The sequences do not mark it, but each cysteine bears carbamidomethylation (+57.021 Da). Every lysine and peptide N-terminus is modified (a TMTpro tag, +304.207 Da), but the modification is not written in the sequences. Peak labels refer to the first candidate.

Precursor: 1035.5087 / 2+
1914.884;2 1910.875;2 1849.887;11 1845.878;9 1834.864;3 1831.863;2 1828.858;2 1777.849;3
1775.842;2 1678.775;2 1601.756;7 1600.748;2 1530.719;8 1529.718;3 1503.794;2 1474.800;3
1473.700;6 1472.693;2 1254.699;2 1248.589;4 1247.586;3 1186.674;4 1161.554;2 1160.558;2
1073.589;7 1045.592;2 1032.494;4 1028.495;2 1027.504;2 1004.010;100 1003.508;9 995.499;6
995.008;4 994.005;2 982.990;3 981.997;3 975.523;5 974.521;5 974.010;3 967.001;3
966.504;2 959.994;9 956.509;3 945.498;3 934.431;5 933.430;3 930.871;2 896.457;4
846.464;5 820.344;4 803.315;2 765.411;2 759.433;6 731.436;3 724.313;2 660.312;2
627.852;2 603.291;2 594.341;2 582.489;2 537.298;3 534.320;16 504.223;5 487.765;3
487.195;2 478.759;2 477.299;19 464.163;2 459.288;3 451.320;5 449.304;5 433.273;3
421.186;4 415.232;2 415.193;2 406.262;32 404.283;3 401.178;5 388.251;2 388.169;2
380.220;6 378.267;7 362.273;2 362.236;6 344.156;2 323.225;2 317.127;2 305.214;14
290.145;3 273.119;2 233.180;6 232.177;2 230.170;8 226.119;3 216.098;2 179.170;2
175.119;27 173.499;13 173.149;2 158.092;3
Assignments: {"175.119": "y1 +R", "290.145": "y2 +D", "421.186": "y3 +M", "724.313": "y6 +GVM[Oxidation]", "406.262": "b1 +T", "477.299": "b2 +A", "534.320": "b3 +G", "759.433": "b5 +PQ", "846.464": "b6 +S", "974.521": "b7 +Q", "1073.589": "b8 +V", "1186.674": "b9 +L", "158.092": "y1-17", "273.119": "y2-17", "504.223": "y4-64", "603.291": "y5-64", "660.312": "y6-64", "820.344": "y7-64", "933.430": "y8-64", "1032.494": "y9-64", "1160.558": "y10-64", "1247.586": "y11-64", "1472.693": "y13-64", "1529.718": "y14-64", "1600.748": "y15-64", "459.288": "b2-18", "956.509": "b7-18", "378.267": "a1", "449.304": "a2", "731.436": "a5", "1045.592": "a8", "1003.508": "prec-64^2+", "226.119": "int AGP", "317.127": "int CGV", "344.156": "int QSQ", "464.163": "int CGVM[Oxidation]", "305.214": "cleaved tag", "975.523": "b7 13C", "1161.554": "y10-64 13C", "1248.589": "y11-64 13C"}
First choice: TAGPQSQVLCGVM[Oxidation]MDR - very likely; TAGPQSQVLCGVMM[Oxidation]DR - long shot
Localization is not certain.
PTMs: oxidation on M13 | Chemical formula: C78[13C]7H145N23[15N]2O28S3 | Precursor mass error: -0.0 ppm | Explained intensity: 43% | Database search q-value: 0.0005 | Measured neutral mass: 2069.003 Da

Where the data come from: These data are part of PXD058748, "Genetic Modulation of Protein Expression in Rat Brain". The sample was taken from Rattus norvegicus. The sample: material: whole brain. The peptides come from proteins digested with trypsin. Mass spectrometer Orbitrap Fusion, fragmentation HCD.